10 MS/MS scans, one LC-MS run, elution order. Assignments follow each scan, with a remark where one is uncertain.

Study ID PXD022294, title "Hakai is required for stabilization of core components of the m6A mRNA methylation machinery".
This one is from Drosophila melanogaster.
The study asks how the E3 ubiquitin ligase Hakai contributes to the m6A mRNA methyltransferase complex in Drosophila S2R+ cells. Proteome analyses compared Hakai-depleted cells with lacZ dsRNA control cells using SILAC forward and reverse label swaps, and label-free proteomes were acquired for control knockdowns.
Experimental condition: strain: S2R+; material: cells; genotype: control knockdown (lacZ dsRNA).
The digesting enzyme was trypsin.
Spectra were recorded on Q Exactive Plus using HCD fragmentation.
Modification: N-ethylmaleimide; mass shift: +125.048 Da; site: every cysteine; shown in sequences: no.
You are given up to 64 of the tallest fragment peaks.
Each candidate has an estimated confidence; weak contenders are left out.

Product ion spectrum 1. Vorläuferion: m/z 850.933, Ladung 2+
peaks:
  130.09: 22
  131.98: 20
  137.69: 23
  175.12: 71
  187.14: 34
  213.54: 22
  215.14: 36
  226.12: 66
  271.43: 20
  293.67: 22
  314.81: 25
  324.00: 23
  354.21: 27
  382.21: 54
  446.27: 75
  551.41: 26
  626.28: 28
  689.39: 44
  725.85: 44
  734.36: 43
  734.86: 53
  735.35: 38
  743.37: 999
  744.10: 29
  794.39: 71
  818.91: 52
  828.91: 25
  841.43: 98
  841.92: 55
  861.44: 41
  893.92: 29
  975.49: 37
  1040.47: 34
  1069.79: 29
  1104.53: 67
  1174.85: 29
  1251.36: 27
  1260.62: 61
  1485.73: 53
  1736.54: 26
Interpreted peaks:
175.12 → y1
446.27 → y4
689.39 → y6
861.44 → y8
975.49 → y9
1104.53 → y10
1260.62 → y12
1485.73 → y14
743.37 → y14++
215.14 → b2
734.36 → y14-H2O++
734.86 → y14-NH3++
187.14 → a2
841.43 → parent-H2O++
841.92 → parent-NH3++
226.12 → internal PQ
382.21 → internal PQGV
Assignment: LTPQGVENGDKDSLAR at M+1 0.99
Cleavages seen: 8 of 15
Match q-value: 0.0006

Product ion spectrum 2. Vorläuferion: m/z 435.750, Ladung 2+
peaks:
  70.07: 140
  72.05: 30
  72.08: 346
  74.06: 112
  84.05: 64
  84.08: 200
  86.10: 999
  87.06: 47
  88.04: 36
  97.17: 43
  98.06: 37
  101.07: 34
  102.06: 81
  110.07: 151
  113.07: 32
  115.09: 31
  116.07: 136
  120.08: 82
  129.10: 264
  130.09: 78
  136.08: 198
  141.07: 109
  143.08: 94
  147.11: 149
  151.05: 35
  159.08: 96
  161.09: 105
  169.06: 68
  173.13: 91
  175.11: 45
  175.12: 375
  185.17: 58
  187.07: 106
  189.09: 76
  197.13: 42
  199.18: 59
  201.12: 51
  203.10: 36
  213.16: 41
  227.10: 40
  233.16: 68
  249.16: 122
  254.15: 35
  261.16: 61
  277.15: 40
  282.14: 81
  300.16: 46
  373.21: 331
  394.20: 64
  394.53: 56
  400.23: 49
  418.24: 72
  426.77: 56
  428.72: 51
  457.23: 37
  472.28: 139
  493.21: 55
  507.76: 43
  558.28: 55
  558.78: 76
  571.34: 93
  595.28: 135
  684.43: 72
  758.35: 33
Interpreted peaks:
147.11 → y1
373.21 → y3
472.28 → y4
571.34 → y5
684.43 → y6
187.07 → b2
300.16 → b3
129.10 → y1-H2O
130.09 → y1-NH3
169.06 → b2-H2O
282.14 → b3-H2O
72.05 → a1
159.08 → a2
173.13 → internal SL-CO
185.17 → internal LV-CO
197.13 → internal VP
201.12 → internal SL
213.16 → internal LV
227.10 → internal PE
70.07 → imm(P)
72.08 → imm(V)
84.05 → imm(E-H2O)
84.08 → imm(K-NH3)
86.10 → imm(L/I)
102.06 → imm(E)
Assignment: [Acetyl]-GSLVVPEK 0.80

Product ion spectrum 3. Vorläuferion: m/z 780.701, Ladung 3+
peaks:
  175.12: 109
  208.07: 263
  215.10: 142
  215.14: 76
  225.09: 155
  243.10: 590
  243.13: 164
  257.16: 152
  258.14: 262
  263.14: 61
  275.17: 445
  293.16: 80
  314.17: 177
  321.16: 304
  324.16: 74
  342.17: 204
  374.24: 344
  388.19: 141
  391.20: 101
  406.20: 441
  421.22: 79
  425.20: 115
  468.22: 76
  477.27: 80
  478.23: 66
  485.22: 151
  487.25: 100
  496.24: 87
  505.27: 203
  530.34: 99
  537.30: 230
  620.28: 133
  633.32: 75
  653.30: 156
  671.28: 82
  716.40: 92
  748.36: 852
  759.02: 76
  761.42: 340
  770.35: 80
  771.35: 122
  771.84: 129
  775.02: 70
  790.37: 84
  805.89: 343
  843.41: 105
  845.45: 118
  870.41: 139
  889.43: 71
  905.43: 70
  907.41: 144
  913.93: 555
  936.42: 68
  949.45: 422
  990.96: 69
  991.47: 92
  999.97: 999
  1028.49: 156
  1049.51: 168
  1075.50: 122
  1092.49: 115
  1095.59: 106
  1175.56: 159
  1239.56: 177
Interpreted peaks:
530.34 → y4
716.40 → y6
845.45 → y7
1095.59 → y9
805.89 → y14++
870.41 → y15++
913.93 → y16++
949.45 → y17++
999.97 → y18++
1049.51 → y19++
243.10 → b2
342.17 → b3
257.16 → y4-NH3++
990.96 → y18-H2O++
991.47 → y18-NH3++
225.09 → b2-H2O
324.16 → b3-H2O
425.20 → b4-H2O
496.24 → b5-H2O
215.10 → a2
314.17 → a3
215.14 → internal LE-CO
243.13 → internal LE
Assignment: [Acetyl]-EAVTASEGEDDVHLEADNIRK 0.60

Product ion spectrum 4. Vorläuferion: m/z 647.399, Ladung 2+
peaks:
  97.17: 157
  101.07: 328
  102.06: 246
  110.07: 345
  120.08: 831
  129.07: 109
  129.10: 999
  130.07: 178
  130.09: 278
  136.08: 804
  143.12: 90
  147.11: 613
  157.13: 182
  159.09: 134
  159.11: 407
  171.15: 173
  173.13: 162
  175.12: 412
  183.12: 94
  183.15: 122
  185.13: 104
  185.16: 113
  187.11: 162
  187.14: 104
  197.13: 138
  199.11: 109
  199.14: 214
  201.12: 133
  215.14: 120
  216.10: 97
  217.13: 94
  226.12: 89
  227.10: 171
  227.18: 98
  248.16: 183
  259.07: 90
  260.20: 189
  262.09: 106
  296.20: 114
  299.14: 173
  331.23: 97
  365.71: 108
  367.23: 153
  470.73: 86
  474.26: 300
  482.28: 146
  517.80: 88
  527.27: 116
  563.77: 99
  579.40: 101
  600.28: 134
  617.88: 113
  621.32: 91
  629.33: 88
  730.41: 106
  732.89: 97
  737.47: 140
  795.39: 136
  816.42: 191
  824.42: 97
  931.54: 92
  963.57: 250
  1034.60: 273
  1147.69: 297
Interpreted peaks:
147.11 → y1
260.20 → y2
331.23 → y3
183.12 → b1
579.40 → b5
737.47 → b7
963.57 → b9
482.28 → b9++
1034.60 → b10
517.80 → b10++
1147.69 → b11
129.10 → y1-H2O
130.09 → y1-NH3
102.06 → imm(E)
Assignment: [Delta:H(2)C(2)]-RIVALTGPEALK 0.70

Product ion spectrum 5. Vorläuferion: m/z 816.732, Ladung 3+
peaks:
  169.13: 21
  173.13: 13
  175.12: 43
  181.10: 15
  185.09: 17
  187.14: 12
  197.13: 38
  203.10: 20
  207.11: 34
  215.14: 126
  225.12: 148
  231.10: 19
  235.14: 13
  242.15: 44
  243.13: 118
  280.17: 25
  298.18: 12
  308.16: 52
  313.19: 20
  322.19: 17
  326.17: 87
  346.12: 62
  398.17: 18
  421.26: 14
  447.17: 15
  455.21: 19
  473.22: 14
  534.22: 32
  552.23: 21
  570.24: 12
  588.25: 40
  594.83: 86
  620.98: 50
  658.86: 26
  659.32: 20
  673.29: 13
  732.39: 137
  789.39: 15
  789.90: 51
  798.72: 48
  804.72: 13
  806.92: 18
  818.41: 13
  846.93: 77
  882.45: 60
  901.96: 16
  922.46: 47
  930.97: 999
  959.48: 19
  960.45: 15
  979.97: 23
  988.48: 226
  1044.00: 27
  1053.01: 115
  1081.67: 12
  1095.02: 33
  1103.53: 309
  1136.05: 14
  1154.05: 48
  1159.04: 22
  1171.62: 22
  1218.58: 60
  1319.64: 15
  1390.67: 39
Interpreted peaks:
175.12 → y1
322.19 → y2
421.26 → y3
594.83 → y10++
658.86 → y11++
732.39 → y12++
789.90 → y13++
846.93 → y14++
882.45 → y15++
930.97 → y16++
988.48 → y17++
1053.01 → y18++
1103.53 → y19++
1154.05 → y20++
243.13 → b2
473.22 → b4
588.25 → b5
1171.62 → y10-NH3
922.46 → y16-NH3++
979.97 → y17-NH3++
1044.00 → y18-H2O++
1095.02 → y19-NH3++
225.12 → b2-H2O
326.17 → b3-H2O
455.21 → b4-H2O
570.24 → b5-H2O
215.14 → a2
185.09 → internal TT-H2O
203.10 → internal TT
231.10 → internal TE
346.12 → internal TED
398.17 → internal DPAN
447.17 → internal TTED
673.29 → internal PANDFQ
Assignment: [Acetyl]-VTTEDPANDFQPNTGRLEVFR 0.85
Cleavages seen: 14 of 20
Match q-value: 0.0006

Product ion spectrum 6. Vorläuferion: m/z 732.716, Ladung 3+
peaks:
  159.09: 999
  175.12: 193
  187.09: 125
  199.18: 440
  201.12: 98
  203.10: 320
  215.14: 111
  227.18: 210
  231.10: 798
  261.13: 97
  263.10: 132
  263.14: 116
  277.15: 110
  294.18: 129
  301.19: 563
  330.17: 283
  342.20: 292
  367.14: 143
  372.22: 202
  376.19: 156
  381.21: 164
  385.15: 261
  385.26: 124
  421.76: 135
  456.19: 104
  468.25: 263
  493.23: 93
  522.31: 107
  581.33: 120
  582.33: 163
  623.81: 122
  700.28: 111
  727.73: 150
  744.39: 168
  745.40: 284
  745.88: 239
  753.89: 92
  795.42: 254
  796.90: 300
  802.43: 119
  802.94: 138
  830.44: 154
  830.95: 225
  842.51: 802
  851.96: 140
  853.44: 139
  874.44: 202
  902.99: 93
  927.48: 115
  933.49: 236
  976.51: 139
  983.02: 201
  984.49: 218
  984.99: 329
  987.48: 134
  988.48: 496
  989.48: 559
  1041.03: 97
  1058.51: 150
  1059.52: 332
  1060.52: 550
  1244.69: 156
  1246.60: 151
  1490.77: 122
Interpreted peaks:
301.19 → y3
372.22 → y4
796.90 → y15++
853.44 → y16++
984.49 → y18++
1041.03 → y19++
227.18 → b2
342.20 → b3
199.18 → a2
984.99 → y18++ M+1
Assignment: ILDFISAEQNATDKYIAPGK at M+2 0.80

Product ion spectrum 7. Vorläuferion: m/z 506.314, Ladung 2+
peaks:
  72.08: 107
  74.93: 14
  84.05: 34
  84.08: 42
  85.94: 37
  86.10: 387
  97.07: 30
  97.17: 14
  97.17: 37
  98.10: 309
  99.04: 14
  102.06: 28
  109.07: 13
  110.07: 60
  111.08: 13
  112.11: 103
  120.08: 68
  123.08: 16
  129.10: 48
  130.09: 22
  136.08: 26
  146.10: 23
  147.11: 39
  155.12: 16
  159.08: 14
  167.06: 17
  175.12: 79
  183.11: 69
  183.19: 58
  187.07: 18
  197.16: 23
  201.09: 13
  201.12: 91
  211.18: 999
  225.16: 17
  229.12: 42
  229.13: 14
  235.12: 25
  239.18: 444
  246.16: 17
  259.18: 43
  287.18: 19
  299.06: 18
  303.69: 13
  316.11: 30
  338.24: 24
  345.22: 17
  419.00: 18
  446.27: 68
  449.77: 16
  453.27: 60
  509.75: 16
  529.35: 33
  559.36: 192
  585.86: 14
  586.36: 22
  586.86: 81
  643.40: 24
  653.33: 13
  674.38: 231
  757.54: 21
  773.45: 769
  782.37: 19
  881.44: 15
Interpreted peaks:
175.12 → y1
246.16 → y2
345.22 → y3
446.27 → y4
559.36 → y5
674.38 → y6
773.45 → y7
239.18 → b2
338.24 → b3
453.27 → b4
229.13 → y2-NH3
112.11 → a1
211.18 → a2
183.11 → internal TV-H2O
201.12 → internal TV
229.12 → internal DL
72.08 → imm(V)
86.10 → imm(L/I)
Assignment: [Delta:H(2)C(2)]-LVVDLTVAR 0.75

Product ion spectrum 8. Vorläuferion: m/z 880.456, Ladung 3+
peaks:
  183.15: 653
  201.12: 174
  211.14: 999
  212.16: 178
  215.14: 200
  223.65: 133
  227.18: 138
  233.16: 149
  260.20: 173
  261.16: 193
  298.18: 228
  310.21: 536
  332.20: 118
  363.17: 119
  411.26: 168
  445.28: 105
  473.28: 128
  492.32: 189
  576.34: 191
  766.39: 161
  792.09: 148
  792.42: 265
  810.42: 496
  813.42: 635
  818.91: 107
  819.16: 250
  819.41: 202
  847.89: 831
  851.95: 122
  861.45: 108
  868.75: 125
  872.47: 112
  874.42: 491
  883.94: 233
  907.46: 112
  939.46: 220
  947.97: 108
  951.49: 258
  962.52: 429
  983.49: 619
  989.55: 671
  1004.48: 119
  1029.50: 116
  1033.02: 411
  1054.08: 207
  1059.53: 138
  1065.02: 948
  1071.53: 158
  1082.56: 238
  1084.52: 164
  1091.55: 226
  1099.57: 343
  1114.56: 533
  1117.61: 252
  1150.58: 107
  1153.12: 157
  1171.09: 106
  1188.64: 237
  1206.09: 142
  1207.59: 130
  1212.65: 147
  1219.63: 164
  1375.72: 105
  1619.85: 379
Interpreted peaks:
260.20 → y2
576.34 → y5
792.42 → y7
962.52 → y9
1099.57 → y10
1212.65 → y11
1375.72 → y12
1619.85 → y14
810.42 → y14++
883.94 → y15++
947.97 → y16++
983.49 → y17++
1065.02 → y18++
1114.56 → y19++
1171.09 → y20++
1219.63 → y21++
813.42 → y21+++
201.12 → b2
298.18 → b3
411.26 → b4
851.95 → y15-CH4SO++
939.46 → y16-NH3++
951.49 → y17-CH4SO++
1033.02 → y18-CH4SO++
1082.56 → y19-CH4SO++
492.32 → b5-H2O
310.21 → internal PLV
363.17 → internal YAQ
473.28 → internal PLVY
Assignment: SLPLVYAQM[Oxidation]PFYLHGLTDTSQIK at M+1 0.99
Cleavages seen: 15 of 22
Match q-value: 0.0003

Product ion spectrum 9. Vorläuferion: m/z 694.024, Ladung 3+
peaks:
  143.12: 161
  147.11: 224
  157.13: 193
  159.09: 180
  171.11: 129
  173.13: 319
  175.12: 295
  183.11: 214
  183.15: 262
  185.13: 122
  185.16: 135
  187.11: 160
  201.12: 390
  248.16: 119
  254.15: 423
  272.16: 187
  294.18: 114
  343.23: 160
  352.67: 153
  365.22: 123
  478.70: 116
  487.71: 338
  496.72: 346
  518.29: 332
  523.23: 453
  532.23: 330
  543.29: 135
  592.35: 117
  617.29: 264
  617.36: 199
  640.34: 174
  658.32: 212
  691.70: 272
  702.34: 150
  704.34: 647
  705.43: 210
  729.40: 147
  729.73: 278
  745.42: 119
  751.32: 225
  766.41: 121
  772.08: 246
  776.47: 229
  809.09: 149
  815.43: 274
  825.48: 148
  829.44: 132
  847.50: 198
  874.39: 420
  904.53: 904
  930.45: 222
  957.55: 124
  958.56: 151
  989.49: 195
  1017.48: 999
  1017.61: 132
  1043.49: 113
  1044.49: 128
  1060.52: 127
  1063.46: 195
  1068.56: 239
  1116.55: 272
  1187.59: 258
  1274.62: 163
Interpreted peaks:
147.11 → y1
294.18 → y2
365.22 → y3
183.11 → y3++
592.35 → y5
705.43 → y6
776.47 → y7
847.50 → y8
904.53 → y9
1017.61 → y10
751.32 → b6
496.72 → b9++
1063.46 → b10
532.23 → b10++
617.29 → b12++
487.71 → b9-H2O++
523.23 → b10-H2O++
254.15 → internal SAL-H2O
272.16 → internal SAL
Assignment: [Acetyl]-FAHTHDPGSALGAALQVAFK 0.65

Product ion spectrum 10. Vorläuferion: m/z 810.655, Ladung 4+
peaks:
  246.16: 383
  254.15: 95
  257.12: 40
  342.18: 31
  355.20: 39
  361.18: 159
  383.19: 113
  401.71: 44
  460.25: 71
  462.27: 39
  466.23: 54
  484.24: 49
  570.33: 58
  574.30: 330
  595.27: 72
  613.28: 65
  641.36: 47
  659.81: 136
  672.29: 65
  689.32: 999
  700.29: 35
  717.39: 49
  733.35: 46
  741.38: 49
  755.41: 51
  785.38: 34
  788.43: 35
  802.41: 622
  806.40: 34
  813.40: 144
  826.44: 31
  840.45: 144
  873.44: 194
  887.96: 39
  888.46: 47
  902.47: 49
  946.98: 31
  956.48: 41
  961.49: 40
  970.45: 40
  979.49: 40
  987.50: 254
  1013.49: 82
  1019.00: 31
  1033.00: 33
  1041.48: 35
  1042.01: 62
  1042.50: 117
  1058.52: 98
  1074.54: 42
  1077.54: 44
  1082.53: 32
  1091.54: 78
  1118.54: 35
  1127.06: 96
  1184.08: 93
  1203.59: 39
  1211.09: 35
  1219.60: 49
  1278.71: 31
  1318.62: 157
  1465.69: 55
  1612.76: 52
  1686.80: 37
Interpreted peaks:
246.16 → y2
361.18 → y3
460.25 → y4
574.30 → y5
689.32 → y6
802.41 → y7
401.71 → y7++
873.44 → y8
1058.52 → y10
887.96 → y17++
961.49 → y18++
1019.00 → y19++
254.15 → b3
383.19 → b4
484.24 → b5
613.28 → b6
741.38 → b7
840.45 → b8
1074.54 → b10
1203.59 → b11
1318.62 → b12
659.81 → b12++
1465.69 → b13
733.35 → b13++
1612.76 → b14
1013.49 → b18++
1042.01 → b19++
1091.54 → b20++
1127.06 → b21++
1184.08 → b22++
1219.60 → b23++
813.40 → b23+++
672.29 → y6-NH3
785.38 → y7-NH3
970.45 → y9-NH3
466.23 → b5-H2O
595.27 → b6-H2O
946.98 → b17-H2O++
1033.00 → b19-H2O++
1082.53 → b20-H2O++
1118.54 → b21-NH3++
1211.09 → b23-NH3++
355.20 → a4
806.40 → parent-NH3++++
257.12 → internal ANA
342.18 → internal GVAN
462.27 → internal KVFS
888.46 → y17++ M+1
1042.50 → b19++ M+1
Assignment: [Delta:H(2)C(2)]-VGAETEKVFSEDFFGKLDGVANALDNVDAR 0.70